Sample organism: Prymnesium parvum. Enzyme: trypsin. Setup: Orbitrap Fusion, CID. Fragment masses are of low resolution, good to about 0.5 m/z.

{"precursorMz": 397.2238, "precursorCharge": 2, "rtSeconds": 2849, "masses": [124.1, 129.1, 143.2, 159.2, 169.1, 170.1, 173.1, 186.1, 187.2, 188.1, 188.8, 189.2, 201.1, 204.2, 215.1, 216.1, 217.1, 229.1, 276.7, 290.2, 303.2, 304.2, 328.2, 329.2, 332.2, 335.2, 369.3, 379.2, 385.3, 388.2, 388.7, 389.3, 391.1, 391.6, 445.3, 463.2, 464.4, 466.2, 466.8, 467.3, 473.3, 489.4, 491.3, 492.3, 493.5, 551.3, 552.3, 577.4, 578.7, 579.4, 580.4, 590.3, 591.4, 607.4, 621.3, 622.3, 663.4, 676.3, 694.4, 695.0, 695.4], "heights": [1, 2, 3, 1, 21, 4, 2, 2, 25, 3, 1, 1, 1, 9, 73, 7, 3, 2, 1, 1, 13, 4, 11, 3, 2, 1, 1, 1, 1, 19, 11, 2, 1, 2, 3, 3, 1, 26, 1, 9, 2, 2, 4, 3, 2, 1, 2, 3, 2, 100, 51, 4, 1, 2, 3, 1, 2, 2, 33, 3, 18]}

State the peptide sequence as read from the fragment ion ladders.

The precursor is at m/z 397.2238, its charge is 2+, and its neutral mass is 792.433 Da.

y series (read from the C-terminus; start 19.018, water plus a proton):
y2 204.2: +185.2 = a gap that could be A + N, or G + K/Q
y3 303.2: +99.0 = V
y4 466.2: +163.0 = Y
y5 579.4: +113.2 = L/I
y6 694.4: +115.0 = D
Delta (MH+ - last y): 99.0 = V

The b series goes from the N-terminus, and its starting value is a proton (1.007):
b2 215.1: +214.1 = a gap that could be D + V, or L/I + T
b3 328.2: +113.1 = L/I
b4 491.3: +163.1 = Y
b5 590.3: +99.0 = V
From the final b ion to the full peptide (MH+, water subtracted): 185.1 = a gap that could be A + N, or G + K/Q

Result: VDLYV[gap 185.2], incomplete where a mass is shown. Leu and Ile weigh the same, so both are written L.

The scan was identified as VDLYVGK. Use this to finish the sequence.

The gap of 185.2 is GK, calculated 185.116.
Whole peptide: calculated 792.438 Da, measured 792.433.

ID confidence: firm
Fragment ions: y5 (579.4) | b2 (215.1) | y5 isotope (580.4) | y6 (694.4) | y4 (466.2) | a2 or y2-17 (187.2) | prec-18^2 (388.2) | y3 (303.2) | b3 (328.2) | y2 (204.2) | b4 (491.3) | b5 (590.3) | a4 (463.2) | y1-18 (129.1) | b4-18 (473.3) | y2-18 (186.1) | b5 isotope (591.4)